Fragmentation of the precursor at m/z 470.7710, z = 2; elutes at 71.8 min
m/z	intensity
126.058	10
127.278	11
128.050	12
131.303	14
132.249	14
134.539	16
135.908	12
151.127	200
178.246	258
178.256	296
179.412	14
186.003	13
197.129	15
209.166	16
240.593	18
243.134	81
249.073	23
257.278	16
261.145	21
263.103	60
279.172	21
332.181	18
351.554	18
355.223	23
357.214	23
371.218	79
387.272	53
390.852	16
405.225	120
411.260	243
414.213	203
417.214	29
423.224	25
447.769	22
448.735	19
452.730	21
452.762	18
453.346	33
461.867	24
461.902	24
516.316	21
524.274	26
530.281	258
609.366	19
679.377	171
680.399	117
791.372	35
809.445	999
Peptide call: LPSLPTAEL
Conf.: high
PTMs: none; Chemical formula: C43H73N9O14; Calculated monoisotopic mass: 939.5277 Da; Matched intensity: 46%; Species: Homo sapiens; Precursor neutral mass: 939.527 Da
Peak annotations:
126.058	10	?
127.278	11	?
128.050	12	?
131.303	14	?
132.249	14	?
134.539	16	?
135.908	12	?
151.127	200	?
178.246	258	?
178.256	296	?
179.412	14	?
186.003	13	?
197.129	15	?
209.166	16	?
240.593	18	?
243.134	81	y2-18
249.073	23	?
257.278	16	?
261.145	21	y2
263.103	60	?
279.172	21	?
332.181	18	y3
351.554	18	?
355.223	23	?
357.214	23	?
371.218	79	?
387.272	53	?
390.852	16	?
405.225	120	?
411.260	243	b4
414.213	203	?
417.214	29	?
423.224	25	?
447.769	22	?
448.735	19	?
452.730	21	?
452.762	18	?
453.346	33	?
461.867	24	?
461.902	24	?
516.316	21	?
524.274	26	?
530.281	258	y5
609.366	19	b6
679.377	171	?
680.399	117	b7
791.372	35	?
809.445	999	b8

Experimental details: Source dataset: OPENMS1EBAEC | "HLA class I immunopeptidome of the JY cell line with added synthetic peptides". The origin of the sample is Homo sapiens. Recorded for this sample: strain: JY cell line. Protease treatment was omitted before the peptides were measured. Tandem mass spectra were obtained by CID.